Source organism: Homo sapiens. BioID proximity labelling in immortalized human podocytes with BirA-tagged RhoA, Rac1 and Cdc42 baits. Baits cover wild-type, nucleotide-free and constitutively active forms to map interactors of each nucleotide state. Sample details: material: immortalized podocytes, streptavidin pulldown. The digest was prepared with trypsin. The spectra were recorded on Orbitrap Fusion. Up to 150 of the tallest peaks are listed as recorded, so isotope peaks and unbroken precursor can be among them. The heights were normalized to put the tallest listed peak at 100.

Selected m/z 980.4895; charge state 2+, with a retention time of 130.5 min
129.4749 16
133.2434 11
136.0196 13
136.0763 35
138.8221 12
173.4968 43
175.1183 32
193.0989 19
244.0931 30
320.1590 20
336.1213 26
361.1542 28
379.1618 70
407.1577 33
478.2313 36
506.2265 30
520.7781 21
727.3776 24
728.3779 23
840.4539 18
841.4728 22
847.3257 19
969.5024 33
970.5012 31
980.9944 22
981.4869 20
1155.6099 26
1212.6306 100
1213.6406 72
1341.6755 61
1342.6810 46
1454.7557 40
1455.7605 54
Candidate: ADGYVLEGK(cm)ELEFYLR
Probability correct: 75%
Other candidates: anything else (confidence 25%)
Fragment matches:
175.12,y1 +R
727.38,y5
840.45,y6 +L
969.50,y7 +E
1155.61,y8 +K(cm)
1212.63,y9 +G
1341.68,y10 +E
1454.76,y11 +L
244.09,b3 +ADG
407.16,b4 +Y
506.23,b5 +V
379.16,a4
478.23,a5
320.16,internal-GYV
336.12,internal-DGY
136.08,Imm-Y
728.38,y5 isotope
970.50,y7 isotope
1213.64,y9 isotope
1342.68,y10 isotope
1455.76,y11 isotope